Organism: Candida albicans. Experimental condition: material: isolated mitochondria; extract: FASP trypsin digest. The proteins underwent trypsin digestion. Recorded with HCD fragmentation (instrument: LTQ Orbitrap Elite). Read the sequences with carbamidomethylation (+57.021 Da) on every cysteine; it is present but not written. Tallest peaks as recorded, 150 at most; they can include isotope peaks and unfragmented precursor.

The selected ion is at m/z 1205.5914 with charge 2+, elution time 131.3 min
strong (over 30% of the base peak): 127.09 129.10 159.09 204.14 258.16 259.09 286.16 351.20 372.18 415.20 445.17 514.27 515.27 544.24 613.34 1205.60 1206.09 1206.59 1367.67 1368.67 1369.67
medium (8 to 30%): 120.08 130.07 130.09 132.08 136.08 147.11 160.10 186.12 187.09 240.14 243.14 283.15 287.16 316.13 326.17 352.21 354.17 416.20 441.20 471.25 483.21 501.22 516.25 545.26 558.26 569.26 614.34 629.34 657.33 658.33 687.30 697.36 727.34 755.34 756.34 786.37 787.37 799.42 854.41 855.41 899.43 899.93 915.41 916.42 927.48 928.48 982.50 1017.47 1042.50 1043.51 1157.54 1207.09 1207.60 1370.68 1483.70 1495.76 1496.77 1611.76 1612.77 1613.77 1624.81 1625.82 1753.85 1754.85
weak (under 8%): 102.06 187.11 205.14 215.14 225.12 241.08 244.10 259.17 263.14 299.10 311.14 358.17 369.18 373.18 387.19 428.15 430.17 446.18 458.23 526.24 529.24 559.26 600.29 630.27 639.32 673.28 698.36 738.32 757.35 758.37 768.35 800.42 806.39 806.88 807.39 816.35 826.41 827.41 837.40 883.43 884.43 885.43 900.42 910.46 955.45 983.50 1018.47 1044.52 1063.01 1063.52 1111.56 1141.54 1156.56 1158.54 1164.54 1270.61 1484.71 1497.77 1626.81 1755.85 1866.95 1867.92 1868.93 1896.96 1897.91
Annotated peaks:
147.11,y1 +K
204.14,y2 +G
351.20,y3 +F
514.27,y4 +Y
613.34,y5 +V
799.42,y6 +W
927.48,y7 +Q
1042.50,y8 +D
1157.54,y9 +D
1270.61,y10 +L
1367.67,y11 +P
1495.76,y12 +K
1624.81,y13 +E
1753.85,y14 +E
1866.95,y15 +L
1063.01,y17^2 +EE
286.16,b2 +VW
415.20,b3 +E
544.24,b4 +E
657.33,b5 +L
786.37,b6 +E
915.41,b7 +E
1043.51,b8 +K
1483.70,b12
1611.76,b13 +Q
806.39,b13^2
899.43,b14^2 +W
129.10,y1-18
130.09,y1-17
186.12,y2-18
187.11,y2-17
910.46,y7-17
526.24,b4-18
639.32,b5-18
258.16,a2
629.34,a5
1205.60,parent^2
215.14,int(EL-28)
225.12,int(EL-18)
241.08,int(EE-18)
243.14,int(EL)
244.10,int(DQ)
259.09,int(EE)
263.14,int(VY)
283.15,int(YF-28)
311.14,int(YF)
316.13,int(WE)
326.17,int(PLD)
354.17,int(EEL-18)
369.18,int(EEK-18)
372.18,int(EEL)
387.19,int(EEK)
430.17,int(DQW)
441.20,int(PLDD)
445.17,int(WEE)
501.22,int(EELE)
529.24,int(DQWV)
558.26,int(WEEL)
569.26,int(PLDDQ)
755.34,int(PLDDQW)
102.06,E immonium
120.08,F immonium
136.08,Y immonium
159.09,W immonium
160.10,W immonium isotope
205.14,y2 isotope
259.17,a2 isotope
287.16,b2 isotope
352.21,y3 isotope
373.18,int(EEL) isotope
416.20,b3 isotope
446.18,int(WEE) isotope
515.27,y4 isotope
559.26,int(WEEL) isotope
614.34,y5 isotope
658.33,b5 isotope
756.34,int(PLDDQW) isotope
757.35,int(PLDDQW) 2nd isotope
787.37,b6 isotope
800.42,y6 isotope
806.88,b13^2 isotope
807.39,b13^2 2nd isotope
899.93,b14^2 isotope
900.42,b14^2 2nd isotope
916.42,b7 isotope
928.48,y7 isotope
1044.52,b8 isotope
1063.52,y17^2 isotope
1206.09,parent^2 isotope
1206.59,parent^2 2nd isotope
1207.09,parent^2 3rd isotope
1368.67,y11 isotope
1369.67,y11 2nd isotope
1370.68,y11 3rd isotope
1484.71,b12 isotope
1496.77,y12 isotope
1497.77,y12 2nd isotope
1612.77,b13 isotope
1613.77,b13 2nd isotope
1625.82,y13 isotope
1626.81,y13 2nd isotope
1754.85,y14 isotope
1755.85,y14 2nd isotope
Match: VWEELEEKPLDDQWVYFGK (99%)
PTMs: none
Calculated mass: 2409.1529 Da
Precursor mass error: +6.4 ppm
Share of listed intensity explained: 83%
Cleavages seen: 17 of 18
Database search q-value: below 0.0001
Observed mass: 2409.168 Da